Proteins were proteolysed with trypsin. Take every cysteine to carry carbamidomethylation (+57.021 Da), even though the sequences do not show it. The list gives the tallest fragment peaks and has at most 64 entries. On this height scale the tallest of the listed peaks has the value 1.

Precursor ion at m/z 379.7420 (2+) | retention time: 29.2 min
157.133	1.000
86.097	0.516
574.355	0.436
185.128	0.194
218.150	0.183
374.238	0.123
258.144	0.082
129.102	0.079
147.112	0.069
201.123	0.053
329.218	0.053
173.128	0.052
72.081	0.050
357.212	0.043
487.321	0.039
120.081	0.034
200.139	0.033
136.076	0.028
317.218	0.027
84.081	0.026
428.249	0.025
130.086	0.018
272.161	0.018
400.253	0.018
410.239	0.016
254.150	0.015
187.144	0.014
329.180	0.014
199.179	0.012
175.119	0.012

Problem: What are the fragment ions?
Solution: {"y1 +K": 147.112, "y2 +A": 218.150, "y3 +V": 317.218, "y4 +G": 374.238, "y5 +L": 487.321, "y6 +S": 574.355, "b2 +AI": 185.128, "b3 +S": 272.161, "y1-H2O": 129.102, "y1-NH3": 130.086, "y2-H2O": 200.139, "y2-NH3": 201.123, "y4-NH3": 357.212, "b3-H2O": 254.150, "a2": 157.133, "SLG internal": 258.144, "imm V": 72.081, "imm K-NH3": 84.081, "imm L/I": 86.097}

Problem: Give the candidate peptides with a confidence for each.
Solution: AISLGVAK
Confidence: 99%
Competing matches: none close